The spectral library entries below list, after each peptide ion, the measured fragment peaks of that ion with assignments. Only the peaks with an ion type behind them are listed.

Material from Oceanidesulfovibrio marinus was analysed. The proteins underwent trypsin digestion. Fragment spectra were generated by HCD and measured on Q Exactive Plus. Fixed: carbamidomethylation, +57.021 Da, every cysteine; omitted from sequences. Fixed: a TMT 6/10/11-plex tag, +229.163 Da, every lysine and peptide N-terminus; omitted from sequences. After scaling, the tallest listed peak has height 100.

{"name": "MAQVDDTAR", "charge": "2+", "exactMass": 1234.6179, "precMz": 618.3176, "data": {"175.12": [100, "y1"], "347.20": [61, "y3"], "230.17": [48, "whole tag"], "889.43": [37, "b6"], "462.23": [35, "y4"], "774.40": [26, "b5"], "361.21": [20, "b1"], "560.31": [17, "b3"], "158.09": [14, "y1-NH3"], "875.42": [12, "y8"], "432.25": [10, "b2"], "333.22": [9, "a1"], "659.38": [8, "b4"], "229.13": [7, "y2-NH3"], "112.09": [6, "imm. R-NH3"], "990.47": [5, "b7"], "804.38": [5, "y7"], "246.16": [5, "y2"], "157.11": [5, "y1-H2O"]}}
Chance of being right: 99%

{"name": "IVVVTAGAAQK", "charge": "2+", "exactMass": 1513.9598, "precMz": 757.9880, "data": {"230.17": [100, "whole tag"], "343.25": [77, "b1"], "442.32": [62, "b2"], "541.39": [57, "b3"], "376.28": [46, "y1"], "875.51": [40, "y7"], "640.46": [39, "b4"], "974.58": [34, "y8"], "315.26": [29, "a1"], "703.43": [29, "y5"], "1172.72": [29, "y10"], "1073.65": [27, "y9"], "774.47": [23, "y6"], "504.33": [18, "y2"], "575.37": [17, "y3"], "741.51": [12, "b5"], "812.54": [11, "b6"], "646.41": [8, "y4"], "940.60": [8, "b8"], "794.53": [7, "b6-H2O"], "869.57": [6, "b7"], "748.99": [6, "p-H2O^2"], "414.33": [6, "a2"]}}
Chance of being right: 99%

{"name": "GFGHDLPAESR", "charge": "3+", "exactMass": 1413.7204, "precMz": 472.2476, "data": {"372.19": [100, "b5^2"], "559.28": [51, "y5"], "110.07": [35, "imm. H"], "491.28": [29, "b3"], "314.67": [28, "b4^2"], "262.15": [21, "y2"], "175.12": [11, "y1"], "280.14": [11, "y5^2"], "462.23": [9, "y4"], "672.37": [8, "y6"], "743.37": [8, "b5"], "363.18": [7, "b5-H2O^2"], "428.73": [5, "b6^2"], "787.39": [5, "y7"], "230.17": [4, "whole tag"], "298.14": [4, "PAE internal"], "169.10": [4, "PA internal"], "158.09": [4, "y1-NH3"], "463.28": [4, "a3"], "542.25": [3, "y5-NH3"], "391.19": [3, "y3"], "434.26": [3, "b2"], "253.09": [3, "HD internal"], "141.10": [2, "PA-CO internal"], "245.12": [2, "y2-NH3"], "112.09": [2, "imm. R-NH3"], "120.08": [2, "imm. F"], "628.34": [2, "b4"], "541.27": [1, "y5-H2O"], "856.45": [1, "b6"], "406.26": [1, "a2"], "600.35": [1, "a4"], "466.24": [1, "p-H2O^3"], "287.19": [1, "b1"], "385.17": [1, "PAES internal"], "725.35": [1, "b5-H2O"]}}
Chance of being right: 99%

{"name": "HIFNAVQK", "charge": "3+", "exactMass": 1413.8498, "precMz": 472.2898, "data": {"371.22": [100, "b4^2"], "504.33": [87, "y2"], "376.28": [44, "y1"], "367.23": [43, "b1"], "406.73": [43, "b5^2"], "480.31": [38, "b2"], "120.08": [37, "imm. F"], "230.17": [28, "whole tag"], "487.31": [27, "y2-NH3"], "603.40": [20, "y3"], "812.46": [15, "b5"], "741.42": [14, "b4"], "314.19": [13, "b3^2"], "627.38": [13, "b3"], "244.16": [10, "y2-NH3^2"], "486.32": [8, "y2-H2O"], "262.12": [7, "FN internal"], "110.07": [7, "imm. H"], "674.44": [6, "y4"], "158.09": [6, "NA-CO internal"], "143.12": [5, "AV-CO internal"], "186.09": [5, "NA internal"], "333.16": [4, "FNA internal"], "252.67": [4, "y2^2"], "101.07": [4, "imm. Q"], "339.23": [4, "a1"], "240.66": [4, "b2^2"], "452.32": [3, "a2"], "784.46": [3, "a5"], "788.48": [3, "y5"], "171.11": [2, "AV internal"], "302.20": [2, "y3^2"]}}
Chance of being right: 99%

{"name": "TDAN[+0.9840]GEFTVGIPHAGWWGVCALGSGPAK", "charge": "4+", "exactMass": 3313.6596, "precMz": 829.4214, "data": {"544.36": [100, "y3"], "376.27": [69, "y1"], "745.44": [66, "y6"], "272.69": [60, "y3^2"], "601.38": [58, "y4"], "1113.54": [30, "b19^2"], "230.17": [30, "whole tag"], "120.08": [28, "imm. F"], "1064.01": [27, "b18^2"], "688.42": [25, "y5"], "133.04": [24, "imm. C(cam)"], "235.12": [20, "PH internal"], "447.31": [18, "y2"], "1335.65": [17, "b11"], "1222.57": [17, "b10"], "632.31": [17, "b4"], "818.37": [17, "b6"], "1035.49": [16, "b17^2"], "942.45": [14, "b16^2"], "727.43": [13, "y6-H2O"], "159.09": [12, "imm. W"], "301.20": [11, "y4^2"], "110.07": [11, "imm. H"], "1229.08": [10, "b21^2"], "965.43": [10, "b7"], "364.22": [9, "y6-H2O^2"], "1193.55": [9, "b20^2"], "446.24": [9, "b2"], "858.52": [8, "y7"]}}
Chance of being right: 98%